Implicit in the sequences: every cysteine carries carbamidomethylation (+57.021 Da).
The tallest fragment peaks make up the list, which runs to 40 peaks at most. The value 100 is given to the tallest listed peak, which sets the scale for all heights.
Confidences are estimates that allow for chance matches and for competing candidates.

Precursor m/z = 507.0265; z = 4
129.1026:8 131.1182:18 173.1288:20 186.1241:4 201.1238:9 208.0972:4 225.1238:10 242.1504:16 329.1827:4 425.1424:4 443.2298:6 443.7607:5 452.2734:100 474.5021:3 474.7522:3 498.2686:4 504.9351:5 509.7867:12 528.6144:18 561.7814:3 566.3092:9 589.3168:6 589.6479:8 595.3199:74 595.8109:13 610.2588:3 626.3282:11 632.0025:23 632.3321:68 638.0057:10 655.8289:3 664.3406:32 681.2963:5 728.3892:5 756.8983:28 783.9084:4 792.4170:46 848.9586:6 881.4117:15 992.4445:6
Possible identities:
- LQSLAGKHGDDLRRTKTE 99%
Monoisotopic mass: 2024.0763 Da
Precursor error: +0.3 ppm
Explained intensity: 70%
Source protein: Keratin, type II cytoskeletal 8 (KRT8, P05787)
Species: Homo sapiens
Explained peaks:
452.2734: y7^2
595.3199: y16^3
792.4170: y14^2
664.3406: y11^2
756.8983: y13^2
173.1288: internal SL-CO
528.6144: y14^3
242.1504: b2
595.8109: y10^2
509.7867: y8^2
638.0057: y17^3
225.1238: b2-NH3
566.3092: y15^3
201.1238: internal SL
848.9586: y15^2
443.2298: y11^3
504.9351: y13^3
728.3892: y12^2
443.7607: y7-NH3^2
329.1827: b3
186.1241: internal GK
425.1424: internal HGDD
783.9084: y14-NH3^2
655.8289: y11-NH3^2
561.7814: b11^2

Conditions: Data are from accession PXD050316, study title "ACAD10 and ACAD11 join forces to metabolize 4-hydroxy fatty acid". Sample species: Homo sapiens. The sample: material: cell lysate affinity pull-down; extract: anti-HA pull-down. The protein sample was treated with Glu-C for digestion. Recorded with HCD fragmentation (instrument: Orbitrap Fusion Lumos).